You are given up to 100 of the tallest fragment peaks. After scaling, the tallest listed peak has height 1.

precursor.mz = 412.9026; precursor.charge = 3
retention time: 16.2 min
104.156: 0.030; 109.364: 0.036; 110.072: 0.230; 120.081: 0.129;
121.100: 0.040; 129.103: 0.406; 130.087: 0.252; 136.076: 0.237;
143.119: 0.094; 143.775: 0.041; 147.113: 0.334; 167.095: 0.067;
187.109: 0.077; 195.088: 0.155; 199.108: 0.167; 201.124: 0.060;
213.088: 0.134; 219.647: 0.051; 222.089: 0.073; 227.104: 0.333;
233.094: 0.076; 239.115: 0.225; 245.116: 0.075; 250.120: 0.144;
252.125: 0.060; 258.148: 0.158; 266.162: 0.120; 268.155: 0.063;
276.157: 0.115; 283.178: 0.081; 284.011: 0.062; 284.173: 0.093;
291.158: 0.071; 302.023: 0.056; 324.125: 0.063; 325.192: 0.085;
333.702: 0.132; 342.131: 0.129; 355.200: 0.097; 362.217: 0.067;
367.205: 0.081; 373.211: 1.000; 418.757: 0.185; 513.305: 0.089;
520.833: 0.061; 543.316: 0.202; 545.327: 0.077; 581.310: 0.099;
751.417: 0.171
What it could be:
1. THKVDLGLPEK (almost certain, 99%)
PTMs: none | Formula: C55H93N15O17 | Intensity explained: 60% | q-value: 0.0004 | Observed mass: 1235.686 Da | Residues the ladder does not order: T1-H2, V4-D5
Assignments: 373.211 (y3); 129.103 (y1-H2O); 147.113 (y1); 227.104 (internal PE); 130.087 (y1-NH3); 110.072 (Imm-H); 239.115 (b2); 543.316 (y5); 751.417 (b7); 199.108 (internal PE-CO); 258.148 (y2-H2O); 266.162 (internal HK); 276.157 (y2); 581.310 (b5); 355.200 (y3-H2O); 367.205 (b3); 187.109 (y3^2); 291.158 (b5^2)

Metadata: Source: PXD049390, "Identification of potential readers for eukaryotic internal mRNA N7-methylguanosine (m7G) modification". The analysed material came from Homo sapiens. Sample conditions: strain: HepG2; material: cell lysate; extract: biotinylated RNA probe streptavidin pull-down; fraction: gel band 04. Digestion enzyme: trypsin. Source instrument: Orbitrap Fusion Lumos.